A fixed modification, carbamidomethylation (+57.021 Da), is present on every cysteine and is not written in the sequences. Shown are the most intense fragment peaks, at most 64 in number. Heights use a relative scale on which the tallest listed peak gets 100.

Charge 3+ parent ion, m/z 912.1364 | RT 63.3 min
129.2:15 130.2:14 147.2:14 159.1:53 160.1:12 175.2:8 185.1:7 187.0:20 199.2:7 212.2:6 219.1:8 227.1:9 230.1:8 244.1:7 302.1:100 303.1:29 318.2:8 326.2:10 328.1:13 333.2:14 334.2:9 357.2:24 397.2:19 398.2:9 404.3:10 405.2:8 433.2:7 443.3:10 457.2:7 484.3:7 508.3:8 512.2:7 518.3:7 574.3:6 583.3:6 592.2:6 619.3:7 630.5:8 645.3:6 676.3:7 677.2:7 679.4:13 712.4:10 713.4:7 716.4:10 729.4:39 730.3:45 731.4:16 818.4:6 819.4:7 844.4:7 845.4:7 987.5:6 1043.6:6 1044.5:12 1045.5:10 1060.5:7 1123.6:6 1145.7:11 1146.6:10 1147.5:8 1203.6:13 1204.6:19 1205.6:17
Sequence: LLFVHAHPDDETLTTGGTIAHYVAR, probability 0.90
Modifications: none
Monoisotopic mass: 2733.3875 Da
Share of listed intensity explained: 11%
Bond coverage: 8 of 24
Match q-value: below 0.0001
Neutral mass: 2733.387 Da
Order taken from the database: F3-H7, P8-T15, G17-I19, Y22-A24
Identified fragments: 679.4 (b12-H2O++ or y19-H2O+++); 1044.5 (y10); 1145.7 (y11 or b10); 716.4 (y6); 227.1 (b2); 175.2 (y1); 508.3 (y4); 199.2 (a2); 645.3 (y5); 987.5 (y9); 818.4 (b7)

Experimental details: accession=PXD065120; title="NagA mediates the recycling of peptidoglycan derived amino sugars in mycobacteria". Organism: Mycolicibacterium smegmatis. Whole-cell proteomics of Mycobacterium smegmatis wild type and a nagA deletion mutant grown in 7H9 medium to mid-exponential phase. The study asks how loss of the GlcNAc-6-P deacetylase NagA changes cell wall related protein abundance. Sample details: material: whole cells; medium: Middlebrook 7H9; time: mid-exponential phase (OD600 0.8); genotype: wild type. Digested with trypsin. Tandem mass spectra were obtained on Orbitrap Fusion. Low-resolution MS/MS; allow 0.5 m/z on fragment masses.